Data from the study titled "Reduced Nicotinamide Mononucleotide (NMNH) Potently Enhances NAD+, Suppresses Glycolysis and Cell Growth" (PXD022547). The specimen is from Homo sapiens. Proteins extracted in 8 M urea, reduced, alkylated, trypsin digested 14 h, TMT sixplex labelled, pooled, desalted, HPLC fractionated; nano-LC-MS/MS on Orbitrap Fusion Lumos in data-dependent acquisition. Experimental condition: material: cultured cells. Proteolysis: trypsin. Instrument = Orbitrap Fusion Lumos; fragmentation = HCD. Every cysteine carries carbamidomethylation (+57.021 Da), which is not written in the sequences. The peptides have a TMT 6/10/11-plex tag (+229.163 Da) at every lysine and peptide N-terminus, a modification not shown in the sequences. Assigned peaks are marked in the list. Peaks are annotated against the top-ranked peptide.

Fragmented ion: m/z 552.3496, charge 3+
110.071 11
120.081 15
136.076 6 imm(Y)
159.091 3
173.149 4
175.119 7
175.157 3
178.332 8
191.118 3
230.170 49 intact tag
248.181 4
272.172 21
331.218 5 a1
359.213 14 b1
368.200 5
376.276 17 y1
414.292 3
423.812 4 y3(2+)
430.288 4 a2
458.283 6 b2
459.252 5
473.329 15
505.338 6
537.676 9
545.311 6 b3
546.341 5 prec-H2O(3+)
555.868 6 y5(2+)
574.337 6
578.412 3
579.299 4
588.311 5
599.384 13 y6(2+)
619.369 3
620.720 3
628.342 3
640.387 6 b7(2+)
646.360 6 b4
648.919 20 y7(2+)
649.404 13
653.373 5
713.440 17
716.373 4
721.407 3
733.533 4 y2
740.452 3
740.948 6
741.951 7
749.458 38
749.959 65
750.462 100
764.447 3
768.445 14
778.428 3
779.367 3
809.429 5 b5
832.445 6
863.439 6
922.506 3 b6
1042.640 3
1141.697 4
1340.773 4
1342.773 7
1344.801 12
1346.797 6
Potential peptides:
  EVSTYIKK (0.99)
PTMs: only the fixed ones | Molecular formula: C68[13C]12H134N13[15N]3O20 | Matched intensity: 27% | Bonds covered: 7 of 7 | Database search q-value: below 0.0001 | Order taken from the database: none